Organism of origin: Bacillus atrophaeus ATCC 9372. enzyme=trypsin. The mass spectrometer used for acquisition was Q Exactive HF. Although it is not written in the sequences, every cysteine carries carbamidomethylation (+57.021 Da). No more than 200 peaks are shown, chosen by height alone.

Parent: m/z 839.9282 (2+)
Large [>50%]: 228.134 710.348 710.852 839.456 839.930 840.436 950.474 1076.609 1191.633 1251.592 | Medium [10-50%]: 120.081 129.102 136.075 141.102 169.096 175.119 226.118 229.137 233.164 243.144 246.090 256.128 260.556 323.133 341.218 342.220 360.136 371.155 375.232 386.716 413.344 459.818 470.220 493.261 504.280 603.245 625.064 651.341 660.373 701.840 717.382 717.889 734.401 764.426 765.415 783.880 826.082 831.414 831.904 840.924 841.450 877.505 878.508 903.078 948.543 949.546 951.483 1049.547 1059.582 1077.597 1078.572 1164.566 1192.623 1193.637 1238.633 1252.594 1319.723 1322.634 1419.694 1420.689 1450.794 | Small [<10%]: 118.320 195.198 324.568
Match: MNNKDQALIFELSR (0.90)
Elemental formula: C72H119N21O23S
Error: -5.4 ppm
Precursor neutral mass: 1677.842 Da
Annotated peaks:
y10: 1191.633
p^2+ isotope: 840.436
y9: 1076.609
p^2+: 839.930
y7: 877.505
y5: 651.341
y8: 948.543
y6: 764.426
y8 isotope: 949.546
y1: 175.119
b2: 246.090
p-NH3^2+: 831.414
y7 isotope: 878.508
y4: 504.280
b4-H2O: 470.220
imm(F): 120.081
y12^2+ isotope: 717.889
y11: 1319.723
b5: 603.245
y3: 375.232
y13-H2O^2+: 765.415
y12^2+: 717.382
y11^2+: 660.373
b3: 360.136
y9-NH3: 1059.582